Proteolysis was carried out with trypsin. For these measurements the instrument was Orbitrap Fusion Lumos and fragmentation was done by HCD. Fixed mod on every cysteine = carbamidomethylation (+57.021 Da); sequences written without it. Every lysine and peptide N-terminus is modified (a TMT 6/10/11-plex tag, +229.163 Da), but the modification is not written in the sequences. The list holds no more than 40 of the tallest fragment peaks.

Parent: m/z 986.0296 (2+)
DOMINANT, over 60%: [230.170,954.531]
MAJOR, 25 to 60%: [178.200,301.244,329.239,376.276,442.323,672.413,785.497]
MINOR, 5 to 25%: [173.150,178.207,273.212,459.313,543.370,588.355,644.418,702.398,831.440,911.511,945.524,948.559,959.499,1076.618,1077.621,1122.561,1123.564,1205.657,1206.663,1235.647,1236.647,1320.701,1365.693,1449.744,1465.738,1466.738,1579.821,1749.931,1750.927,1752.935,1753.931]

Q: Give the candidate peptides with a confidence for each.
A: VITELYQENEM(ox)K 99%

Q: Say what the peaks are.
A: 230.170: whole tag; 329.239: b1; 672.413: b4; 301.244: a1; 376.276: y1; 785.497: b5; 442.323: b2; 459.313: y2-64; 1123.564: y7-64+i; 543.370: b3; 948.559: b6; 1122.561: y7-64; 1077.621: b7+i; 959.499: y6-64; 1076.618: b7; 702.398: y4-64; 831.440: y5-64; 1465.738: y10-64; 644.418: a4; 1205.657: b8; 1235.647: y8-64; 588.355: y3-64

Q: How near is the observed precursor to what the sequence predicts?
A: The calculated m/z comes out at 986.0291, for an error of +0.5 ppm.

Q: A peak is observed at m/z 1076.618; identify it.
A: The peak at m/z 1076.618 is the ion b7, which here means the first 7 residues (VITELYQ), charge 1+.

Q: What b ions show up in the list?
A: b1, b2, b3, b4, b5, b6, b7 and b8.

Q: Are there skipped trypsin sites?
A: No missed cleavages.